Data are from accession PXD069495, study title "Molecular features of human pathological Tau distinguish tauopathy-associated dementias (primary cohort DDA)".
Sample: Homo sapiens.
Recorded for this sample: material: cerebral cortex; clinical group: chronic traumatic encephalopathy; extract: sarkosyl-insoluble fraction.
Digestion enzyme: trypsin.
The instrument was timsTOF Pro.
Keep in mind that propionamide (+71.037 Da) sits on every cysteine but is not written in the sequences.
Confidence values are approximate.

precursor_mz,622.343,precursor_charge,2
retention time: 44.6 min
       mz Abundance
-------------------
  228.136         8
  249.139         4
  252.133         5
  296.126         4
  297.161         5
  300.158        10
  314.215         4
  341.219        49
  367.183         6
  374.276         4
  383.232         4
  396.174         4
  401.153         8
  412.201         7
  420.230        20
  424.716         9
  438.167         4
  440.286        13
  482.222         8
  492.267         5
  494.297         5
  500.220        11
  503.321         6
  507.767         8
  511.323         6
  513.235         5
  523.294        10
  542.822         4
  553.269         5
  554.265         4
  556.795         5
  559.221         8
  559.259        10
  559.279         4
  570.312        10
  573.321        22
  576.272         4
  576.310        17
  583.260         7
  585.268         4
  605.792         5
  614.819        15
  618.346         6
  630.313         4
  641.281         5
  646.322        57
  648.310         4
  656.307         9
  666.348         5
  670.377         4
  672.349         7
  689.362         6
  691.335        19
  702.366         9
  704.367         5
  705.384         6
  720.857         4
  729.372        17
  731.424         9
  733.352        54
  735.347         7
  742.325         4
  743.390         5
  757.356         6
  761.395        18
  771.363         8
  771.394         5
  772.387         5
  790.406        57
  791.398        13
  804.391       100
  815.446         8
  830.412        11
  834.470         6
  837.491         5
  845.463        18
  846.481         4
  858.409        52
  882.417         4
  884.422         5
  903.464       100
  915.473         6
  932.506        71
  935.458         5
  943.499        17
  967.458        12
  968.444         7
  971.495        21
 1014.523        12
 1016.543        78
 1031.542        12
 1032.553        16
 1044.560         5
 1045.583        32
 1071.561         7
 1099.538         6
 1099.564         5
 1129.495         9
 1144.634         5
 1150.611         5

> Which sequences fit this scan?
NILVASPECVK
Conf.: 0.99

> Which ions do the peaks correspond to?
- b2, 228.136
- b3, 341.219
- y6++, 367.183
- y3, 420.230
- b4, 440.286
- b5-NH3, 494.297
- int(PECV), 500.220
- b5, 511.323
- y10-NH3++, 556.795
- y5, 646.322
- y6, 733.352
- y7, 804.391
- y8, 903.464
- y9, 1016.543

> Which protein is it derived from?
Protein-tyrosine kinase 2-beta (PTK2B, Q14289), residues 554 to 564.

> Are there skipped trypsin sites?
Missed cleavages: none.